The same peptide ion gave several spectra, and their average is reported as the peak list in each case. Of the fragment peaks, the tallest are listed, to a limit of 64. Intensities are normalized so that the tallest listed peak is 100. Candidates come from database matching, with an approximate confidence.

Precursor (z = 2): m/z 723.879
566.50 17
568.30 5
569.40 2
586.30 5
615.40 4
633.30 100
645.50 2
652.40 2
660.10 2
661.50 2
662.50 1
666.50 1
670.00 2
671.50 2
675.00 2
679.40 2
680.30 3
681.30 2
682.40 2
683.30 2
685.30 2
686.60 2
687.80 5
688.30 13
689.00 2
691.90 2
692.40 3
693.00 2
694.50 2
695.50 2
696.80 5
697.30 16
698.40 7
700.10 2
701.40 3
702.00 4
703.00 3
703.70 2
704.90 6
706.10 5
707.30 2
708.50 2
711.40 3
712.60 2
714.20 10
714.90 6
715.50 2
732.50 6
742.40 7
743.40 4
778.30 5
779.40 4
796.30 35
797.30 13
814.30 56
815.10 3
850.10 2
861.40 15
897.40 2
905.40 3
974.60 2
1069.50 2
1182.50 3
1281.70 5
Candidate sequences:
1. SISANIEVPGTIVM(ox) (99%)
Modified residues: oxidation on M14 | Molecular formula: C62H107N15O22S | Calculated monoisotopic mass: 1445.7436 Da | Backbone bonds with an ion: 5 of 13 | Protein's organism: Schizosaccharomyces pombe | Order not shown by the fragments: S1-I6, P9-T11, I12-V13
Interpreted peaks: b6-H2O 568.30, b6 586.30, y6 633.30, b7-H2O 697.30, precursor-H2O 2+ 714.90, y7 732.50, b8-H2O 796.30, b8-H2O iso1 797.30, b8 814.30, y8 861.40, b11 1069.50, b13 1281.70

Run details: Species sampled: Schizosaccharomyces pombe. Fragment ions were generated by CID. Fragment tolerance: 0.5 m/z.